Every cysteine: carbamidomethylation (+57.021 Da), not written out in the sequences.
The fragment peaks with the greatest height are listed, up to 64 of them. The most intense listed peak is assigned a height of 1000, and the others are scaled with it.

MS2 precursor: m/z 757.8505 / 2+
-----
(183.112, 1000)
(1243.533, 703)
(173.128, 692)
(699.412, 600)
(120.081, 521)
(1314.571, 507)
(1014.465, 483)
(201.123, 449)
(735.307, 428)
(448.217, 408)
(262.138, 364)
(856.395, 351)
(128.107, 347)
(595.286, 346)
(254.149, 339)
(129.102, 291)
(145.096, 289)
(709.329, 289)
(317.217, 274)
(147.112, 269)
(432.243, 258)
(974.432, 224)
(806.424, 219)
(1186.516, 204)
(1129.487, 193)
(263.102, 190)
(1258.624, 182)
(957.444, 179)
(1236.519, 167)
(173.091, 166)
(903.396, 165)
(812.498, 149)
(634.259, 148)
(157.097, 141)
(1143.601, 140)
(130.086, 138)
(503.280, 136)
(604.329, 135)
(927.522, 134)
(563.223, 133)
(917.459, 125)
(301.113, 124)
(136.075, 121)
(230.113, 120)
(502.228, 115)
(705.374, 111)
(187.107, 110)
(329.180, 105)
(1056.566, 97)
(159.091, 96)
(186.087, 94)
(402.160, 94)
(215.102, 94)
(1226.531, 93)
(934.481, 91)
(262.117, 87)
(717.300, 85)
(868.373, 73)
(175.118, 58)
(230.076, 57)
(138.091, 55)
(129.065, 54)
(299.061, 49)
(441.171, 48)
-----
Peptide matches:
  VTAGGDGTFNFWDK	0.99
Mods: none; Elemental formula: C69H95N17O22; Error: +1.8 ppm; Explained intensity: 64%; Bonds covered: 12 of 13; Source protein: mRNA export factor GLE2 (GLE2, P40066); Location: 285-298; Organism: Saccharomyces cerevisiae; Order not fixed by the main ion series: V1-T2
Explained peaks: {"120.081": "immonium F", "129.065": "AG internal", "129.102": "y1-H2O", "130.086": "y1-NH3", "145.096": "TA-CO internal", "147.112": "y1", "159.091": "immonium W", "173.091": "TA internal", "173.128": "a2", "183.112": "b2-H2O", "186.087": "AGG internal", "201.123": "b2", "230.076": "GGD internal", "230.113": "TAG internal", "254.149": "b3-H2O", "262.117": "FN internal", "262.138": "y2", "301.113": "AGGD internal", "329.180": "b4", "448.217": "y3", "563.223": "NFWD internal", "595.286": "y4", "709.329": "y5", "856.395": "y6", "957.444": "y7", "1014.465": "y8", "1129.487": "y9", "1186.516": "y10", "1236.519": "b12-NH3", "1243.533": "y11", "1314.571": "y12"}

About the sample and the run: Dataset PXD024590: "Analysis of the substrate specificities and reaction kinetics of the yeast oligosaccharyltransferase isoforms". Organism of origin: Saccharomyces cerevisiae. Recorded for this sample: strain: BY4742 derivative; material: purified oligosaccharyltransferase complex; genotype: OST3 complex only (ost6 deletion, OST3 overexpression, OST4-1D4 tag); extract: tryptic peptides, EndoH deglycosylated. Digestion protease: trypsin. Acquisition details: instrument Q Exactive, fragmentation HCD.